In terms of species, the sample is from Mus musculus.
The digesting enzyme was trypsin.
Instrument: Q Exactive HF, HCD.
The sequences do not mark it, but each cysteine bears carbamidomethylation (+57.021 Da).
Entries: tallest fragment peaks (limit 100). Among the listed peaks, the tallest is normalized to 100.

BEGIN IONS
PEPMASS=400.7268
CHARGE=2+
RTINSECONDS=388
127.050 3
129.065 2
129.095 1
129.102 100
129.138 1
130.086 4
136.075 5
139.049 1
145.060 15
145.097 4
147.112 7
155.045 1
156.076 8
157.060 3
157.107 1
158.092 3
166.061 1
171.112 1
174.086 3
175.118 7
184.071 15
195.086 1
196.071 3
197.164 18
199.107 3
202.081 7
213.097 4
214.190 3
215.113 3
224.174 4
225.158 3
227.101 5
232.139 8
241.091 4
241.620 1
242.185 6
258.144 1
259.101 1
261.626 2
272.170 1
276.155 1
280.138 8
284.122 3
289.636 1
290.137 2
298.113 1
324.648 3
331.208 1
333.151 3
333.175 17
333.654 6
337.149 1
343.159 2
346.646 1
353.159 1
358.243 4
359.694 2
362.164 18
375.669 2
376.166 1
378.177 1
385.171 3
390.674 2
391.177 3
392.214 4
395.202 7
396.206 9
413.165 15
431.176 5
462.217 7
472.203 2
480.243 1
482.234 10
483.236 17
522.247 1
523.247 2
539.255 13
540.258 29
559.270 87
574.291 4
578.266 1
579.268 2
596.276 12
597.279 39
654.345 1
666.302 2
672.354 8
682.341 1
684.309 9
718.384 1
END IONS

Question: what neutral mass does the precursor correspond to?
Result 799.439 Da; calc: (m/z − 1.00728) × 2.

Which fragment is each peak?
{"147.112": "y1", "276.155": "y2", "333.175": "y3", "462.217": "y4", "559.270": "y5", "280.138": "y5²⁺", "672.354": "y6", "242.185": "b2", "654.345": "b6", "129.102": "y1-H2O", "130.086": "y1-NH3", "258.144": "y2-H2O", "224.174": "b2-H2O", "225.158": "b2-NH3", "214.190": "a2", "392.214": "prec-NH3²⁺", "284.122": "internal PEG", "413.165": "internal PEGE"}

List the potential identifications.
KIPEGEK
Estimated confidence: 99%
Could also be: none

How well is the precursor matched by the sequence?
Since the calculated m/z is 400.7293, the error works out to -6.1 ppm.

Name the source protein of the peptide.
Troponin T, fast skeletal muscle (Tnnt3, Q9QZ47), residues 61 to 67.